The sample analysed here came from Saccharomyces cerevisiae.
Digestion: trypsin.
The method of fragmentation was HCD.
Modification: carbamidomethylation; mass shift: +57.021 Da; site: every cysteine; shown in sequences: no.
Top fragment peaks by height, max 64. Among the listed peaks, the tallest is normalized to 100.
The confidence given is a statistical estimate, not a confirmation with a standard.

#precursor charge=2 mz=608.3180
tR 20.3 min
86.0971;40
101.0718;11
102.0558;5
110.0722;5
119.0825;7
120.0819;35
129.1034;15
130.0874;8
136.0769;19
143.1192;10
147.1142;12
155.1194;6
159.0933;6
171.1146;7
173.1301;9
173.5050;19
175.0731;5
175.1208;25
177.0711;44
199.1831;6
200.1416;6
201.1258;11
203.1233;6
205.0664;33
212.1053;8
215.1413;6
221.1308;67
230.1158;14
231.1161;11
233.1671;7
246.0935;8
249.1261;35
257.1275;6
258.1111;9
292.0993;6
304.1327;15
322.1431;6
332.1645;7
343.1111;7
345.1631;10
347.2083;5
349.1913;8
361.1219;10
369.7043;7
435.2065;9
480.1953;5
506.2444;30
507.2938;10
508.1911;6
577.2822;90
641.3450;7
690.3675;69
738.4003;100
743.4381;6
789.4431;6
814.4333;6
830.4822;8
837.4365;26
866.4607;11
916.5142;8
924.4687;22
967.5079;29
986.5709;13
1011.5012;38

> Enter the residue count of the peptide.
10 residues in total.

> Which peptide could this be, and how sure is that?
1) TFTQPFFTAR - 0.99

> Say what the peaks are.
immonium Q (101.07); immonium F (120.08); y1 (175.12); a2 (221.13); b2-H2O (231.12); b2 (249.13); b3-H2O (332.16); y3 (347.21); y6++ (369.70); y5 (641.35); y6 (738.40); y7 (866.46); y8 (967.51)

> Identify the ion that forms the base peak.
At m/z 738.4003: y6, corresponding to the last 6 residues (PFFTAR), charge 1+.

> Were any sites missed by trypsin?
No.